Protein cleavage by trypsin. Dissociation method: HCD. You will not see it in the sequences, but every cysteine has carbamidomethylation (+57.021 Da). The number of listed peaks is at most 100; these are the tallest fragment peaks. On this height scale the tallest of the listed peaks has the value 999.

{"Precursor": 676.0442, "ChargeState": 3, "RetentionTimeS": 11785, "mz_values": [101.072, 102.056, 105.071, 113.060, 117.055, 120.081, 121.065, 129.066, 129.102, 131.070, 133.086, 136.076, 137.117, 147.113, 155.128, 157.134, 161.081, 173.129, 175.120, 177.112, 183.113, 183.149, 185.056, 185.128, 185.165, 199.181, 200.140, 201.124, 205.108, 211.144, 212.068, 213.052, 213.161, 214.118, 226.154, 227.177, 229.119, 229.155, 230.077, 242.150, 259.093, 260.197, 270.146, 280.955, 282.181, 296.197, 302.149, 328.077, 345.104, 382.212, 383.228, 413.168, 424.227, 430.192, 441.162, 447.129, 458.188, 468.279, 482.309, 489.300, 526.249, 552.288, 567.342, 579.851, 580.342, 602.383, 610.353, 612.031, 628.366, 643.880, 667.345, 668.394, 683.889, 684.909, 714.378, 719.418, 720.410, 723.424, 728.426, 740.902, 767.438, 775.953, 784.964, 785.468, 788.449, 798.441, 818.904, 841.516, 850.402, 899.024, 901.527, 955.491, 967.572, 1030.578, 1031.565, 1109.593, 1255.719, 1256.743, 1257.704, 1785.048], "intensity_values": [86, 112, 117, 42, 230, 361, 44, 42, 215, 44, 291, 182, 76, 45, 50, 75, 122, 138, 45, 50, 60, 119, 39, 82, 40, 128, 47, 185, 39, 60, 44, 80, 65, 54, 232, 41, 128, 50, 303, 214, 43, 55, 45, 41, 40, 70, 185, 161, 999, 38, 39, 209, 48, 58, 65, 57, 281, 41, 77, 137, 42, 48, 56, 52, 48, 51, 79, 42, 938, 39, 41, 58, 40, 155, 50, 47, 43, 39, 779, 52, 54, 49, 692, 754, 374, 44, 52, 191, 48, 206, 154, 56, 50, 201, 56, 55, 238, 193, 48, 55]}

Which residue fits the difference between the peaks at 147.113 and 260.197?
With a residue mass of 113.084, leucine or isoleucine (L/I) matches the gap of 113.084.

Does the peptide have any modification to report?
None.

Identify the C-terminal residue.
It is lysine (K).

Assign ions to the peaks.
y1: 147.113
y2: 260.197
y4: 489.300
y5: 602.383
y7: 788.449
y8: 901.527
y9: 1030.578
y11: 1255.719
y11 2+: 628.366
y12 2+: 684.909
y13 2+: 728.426
y14 2+: 784.964
y15 2+: 841.516
y16 2+: 899.024
b2: 230.077
b3: 345.104
b4: 458.188
y1-H2O: 129.102
y13-H2O 2+: 719.418
y14-H2O 2+: 775.953
b2-H2O: 212.068
b2-NH3: 213.052
b3-NH3: 328.077
b4-NH3: 441.162
a4: 430.192
IS-CO internal: 173.129
IS-H2O internal: 183.113
LP-CO internal: 183.149
LI-CO internal: 199.181
IS internal: 201.124
LP internal: 211.144
PK internal: 226.154
LI internal: 227.177
DL internal: 229.119
QL internal: 242.150
LPKE internal: 468.279
Q immonium: 101.072
E immonium: 102.056
y14 2+ M+1: 785.468

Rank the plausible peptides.
* DNDLISLPKEIGELTQLK (prob. 99%)

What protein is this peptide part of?
Ras suppressor protein 1 (RSU1, Q15404), residues 166 to 183.

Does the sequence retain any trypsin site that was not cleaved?
Count: 1. Location: after K9.

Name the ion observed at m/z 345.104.
Peak at m/z 345.104, assigned b3: the first 3 residues (DND), charge 1+.